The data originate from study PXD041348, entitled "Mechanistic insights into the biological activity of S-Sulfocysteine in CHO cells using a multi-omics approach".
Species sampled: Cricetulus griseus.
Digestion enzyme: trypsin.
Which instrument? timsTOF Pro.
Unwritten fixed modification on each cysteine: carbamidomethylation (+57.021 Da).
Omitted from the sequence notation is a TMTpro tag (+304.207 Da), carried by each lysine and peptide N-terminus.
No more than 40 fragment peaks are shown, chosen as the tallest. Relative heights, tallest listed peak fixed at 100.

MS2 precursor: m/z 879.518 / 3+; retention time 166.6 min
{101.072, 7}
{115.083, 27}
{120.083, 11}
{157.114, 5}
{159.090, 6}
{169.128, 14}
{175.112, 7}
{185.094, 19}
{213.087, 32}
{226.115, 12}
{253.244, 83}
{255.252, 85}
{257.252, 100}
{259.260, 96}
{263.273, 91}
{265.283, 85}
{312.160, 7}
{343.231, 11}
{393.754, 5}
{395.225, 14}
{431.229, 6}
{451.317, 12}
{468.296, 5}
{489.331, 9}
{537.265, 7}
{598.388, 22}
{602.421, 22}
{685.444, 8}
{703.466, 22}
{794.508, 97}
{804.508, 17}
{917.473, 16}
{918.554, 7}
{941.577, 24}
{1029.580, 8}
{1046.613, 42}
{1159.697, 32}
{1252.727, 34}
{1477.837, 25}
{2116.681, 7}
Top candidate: ALLTTNQLPQPDVFPVFK
Assignment confidence: very high, 99%
Elemental formula: C112[13C]14H200N24[15N]4O32 | Explained intensity: 35% | Organism: Cricetulus griseus | Observed mass: 2635.532 Da
Annotation:
{101.072, 7} Q immonium
{115.083, 27} unknown
{120.083, 11} F immonium
{157.114, 5} unknown
{159.090, 6} unknown
{169.128, 14} unknown
{175.112, 7} unknown
{185.094, 19} unknown
{213.087, 32} unknown
{226.115, 12} unknown
{253.244, 83} unknown
{255.252, 85} unknown
{257.252, 100} unknown
{259.260, 96} unknown
{263.273, 91} unknown
{265.283, 85} unknown
{312.160, 7} unknown
{343.231, 11} unknown
{393.754, 5} unknown
{395.225, 14} unknown
{431.229, 6} unknown
{451.317, 12} y1
{468.296, 5} unknown
{489.331, 9} b2
{537.265, 7} int. PQPDV
{598.388, 22} y2
{602.421, 22} b3
{685.444, 8} unknown
{703.466, 22} b4
{794.508, 97} y4
{804.508, 17} b5
{917.473, 16} unknown
{918.554, 7} b6
{941.577, 24} y5
{1029.580, 8} b7-NH3
{1046.613, 42} b7
{1159.697, 32} b8
{1252.727, 34} y8
{1477.837, 25} y10
{2116.681, 7} unknown